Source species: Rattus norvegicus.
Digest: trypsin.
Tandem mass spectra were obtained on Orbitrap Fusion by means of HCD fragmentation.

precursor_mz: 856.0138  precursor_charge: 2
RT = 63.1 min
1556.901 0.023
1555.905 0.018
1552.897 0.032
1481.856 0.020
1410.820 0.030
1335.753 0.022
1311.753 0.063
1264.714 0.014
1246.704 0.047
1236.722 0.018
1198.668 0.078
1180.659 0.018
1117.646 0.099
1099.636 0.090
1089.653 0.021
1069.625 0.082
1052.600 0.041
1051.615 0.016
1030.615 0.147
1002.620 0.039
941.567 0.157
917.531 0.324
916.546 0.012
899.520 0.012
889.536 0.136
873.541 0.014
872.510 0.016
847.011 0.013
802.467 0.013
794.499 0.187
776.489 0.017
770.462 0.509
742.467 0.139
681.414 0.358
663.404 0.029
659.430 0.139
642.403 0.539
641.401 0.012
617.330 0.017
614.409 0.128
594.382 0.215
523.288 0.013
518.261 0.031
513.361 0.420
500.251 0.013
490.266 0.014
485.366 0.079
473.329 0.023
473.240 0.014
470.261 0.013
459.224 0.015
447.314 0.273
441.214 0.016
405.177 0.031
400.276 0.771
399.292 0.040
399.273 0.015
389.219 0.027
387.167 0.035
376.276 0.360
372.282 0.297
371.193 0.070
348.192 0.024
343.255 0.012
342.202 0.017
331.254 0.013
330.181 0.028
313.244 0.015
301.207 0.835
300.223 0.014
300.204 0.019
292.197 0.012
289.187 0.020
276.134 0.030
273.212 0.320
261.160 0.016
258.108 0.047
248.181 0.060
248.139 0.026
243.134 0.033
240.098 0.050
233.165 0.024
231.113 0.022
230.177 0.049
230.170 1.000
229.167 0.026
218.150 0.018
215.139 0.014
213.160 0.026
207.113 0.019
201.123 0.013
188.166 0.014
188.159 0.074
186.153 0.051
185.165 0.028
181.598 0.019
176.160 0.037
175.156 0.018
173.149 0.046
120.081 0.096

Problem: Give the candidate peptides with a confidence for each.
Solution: [+229.1629]-AVLEQFLSFAK[+229.1629] 99%

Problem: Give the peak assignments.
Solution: imm. F = 120.081; internal-VL-CO = 185.165; internal-LS = 201.123; internal-VL = 213.160; internal-LE-CO = 215.139; intact tag = 230.170; internal-FL-CO = 233.165; internal-EQ-H2O = 240.098; internal-LE = 243.134; internal-QF-CO = 248.139; internal-EQ = 258.108; internal-FL = 261.160; a1 = 273.212; internal-QF = 276.134; b1 = 301.207; internal-FLS-H2O = 330.181; internal-VLE = 342.202; internal-FLS = 348.192; internal-LEQ = 371.193; a2 = 372.282; y1 = 376.276; internal-EQF-H2O = 387.167; internal-QFL = 389.219; b2 = 400.276; internal-EQF = 405.177; y2 = 447.314; internal-VLEQ = 470.261; a3 = 485.366; b3 = 513.361; internal-LEQF = 518.261; y3 = 594.382; a4 = 614.409; b4 = 642.403; y4-H2O = 663.404; y4 = 681.414; a5 = 742.467; b5 = 770.462; y5-H2O = 776.489; y5 = 794.499; prec-H2O++ = 847.011; a6 = 889.536; b6-H2O = 899.520; b6 = 917.531; y6 = 941.567; a7 = 1002.620; b7 = 1030.615; y7-H2O = 1051.615; y7-NH3 = 1052.600; y7 = 1069.625; a8 = 1089.653; b8-H2O = 1099.636; b8 = 1117.646; y8-H2O = 1180.659; y8 = 1198.668; a9 = 1236.722; b9-H2O = 1246.704; b9 = 1264.714; y9 = 1311.753; b10 = 1335.753; y10 = 1410.820

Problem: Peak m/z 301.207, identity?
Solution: m/z 301.207 represents b1, namely the first residue (A), charge 1+.

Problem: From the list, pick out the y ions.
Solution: y1, y2, y3, y4, y5, y6, y7, y8, y9 and y10.